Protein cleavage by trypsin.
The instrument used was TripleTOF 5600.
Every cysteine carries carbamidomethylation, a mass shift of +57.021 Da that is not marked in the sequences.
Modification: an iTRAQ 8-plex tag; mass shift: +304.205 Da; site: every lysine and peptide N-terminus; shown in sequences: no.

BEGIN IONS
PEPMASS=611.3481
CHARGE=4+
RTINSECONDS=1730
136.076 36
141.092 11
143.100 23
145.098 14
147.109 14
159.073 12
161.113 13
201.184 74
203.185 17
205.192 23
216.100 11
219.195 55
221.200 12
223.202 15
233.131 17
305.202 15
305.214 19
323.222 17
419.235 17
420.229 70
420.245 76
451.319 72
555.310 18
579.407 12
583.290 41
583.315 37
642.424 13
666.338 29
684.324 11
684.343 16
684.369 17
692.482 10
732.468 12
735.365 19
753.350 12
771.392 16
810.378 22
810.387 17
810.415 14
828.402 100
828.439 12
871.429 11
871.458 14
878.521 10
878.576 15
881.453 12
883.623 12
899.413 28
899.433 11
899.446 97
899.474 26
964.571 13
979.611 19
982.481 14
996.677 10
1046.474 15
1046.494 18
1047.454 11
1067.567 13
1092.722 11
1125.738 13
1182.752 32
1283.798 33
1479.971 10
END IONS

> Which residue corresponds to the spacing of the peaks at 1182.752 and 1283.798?
The gap comes to 101.046. The residue that fits is threonine (T), residue mass 101.048.

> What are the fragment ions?
451.319 → y1 +K
883.623 → y2 +K
1125.738 → y4 +EL
1182.752 → y5 +G
1283.798 → y6 +T
420.245 → b1 +D
583.315 → b2 +Y
684.343 → b3 +T
771.392 → b4 +S
828.402 → b5 +G
899.446 → b6 +A
1046.474 → b7 +M[Oxidation]
666.338 → b3-H2O
810.387 → b5-H2O
982.481 → b7-CH4SO
555.310 → a2
216.100 → internal SGA
136.076 → imm(Y)
305.214 → intact tag

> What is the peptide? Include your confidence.
- DYTSGAM[Oxidation]LTGELKK | 99%